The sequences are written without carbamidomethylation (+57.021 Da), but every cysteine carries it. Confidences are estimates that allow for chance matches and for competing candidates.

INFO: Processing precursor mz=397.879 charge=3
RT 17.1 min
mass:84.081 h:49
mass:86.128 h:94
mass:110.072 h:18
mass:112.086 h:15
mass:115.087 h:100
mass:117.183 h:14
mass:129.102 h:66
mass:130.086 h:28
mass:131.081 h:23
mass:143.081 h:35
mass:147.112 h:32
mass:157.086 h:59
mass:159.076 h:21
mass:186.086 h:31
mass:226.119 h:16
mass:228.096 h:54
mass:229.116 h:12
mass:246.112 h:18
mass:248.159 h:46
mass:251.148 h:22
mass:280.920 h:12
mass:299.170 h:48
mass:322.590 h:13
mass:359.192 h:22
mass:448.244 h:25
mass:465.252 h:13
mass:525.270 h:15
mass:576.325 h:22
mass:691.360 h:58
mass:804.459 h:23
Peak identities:
84.081	Imm-K-NH3
115.087	a2
129.102	y1-H2O
130.086	y1-NH3
131.081	internal AS-CO
143.081	b2
147.112	y1
159.076	internal AS
229.116	internal ID
248.159	y2
359.192	y3-H2O
448.244	y4
525.270	y10++
576.325	y5
691.360	y6
804.459	y7
Possible sequences:
  AASSAIDKAETK: secure, 99%
Mods: none
Calculated mass: 1190.6143 Da
Matched intensity: 58%
Protein's organism: Streptococcus pneumoniae

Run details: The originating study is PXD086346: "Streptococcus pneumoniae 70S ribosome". Species of origin: Streptococcus pneumoniae TIGR4. Sample conditions: strain: TIGR4; material: purified 70S ribosome; genotype: wild type; extract: in-gel trypsin digest, three gel slices. Proteins were subjected to digestion with trypsin. Instrument used: Q Exactive HF.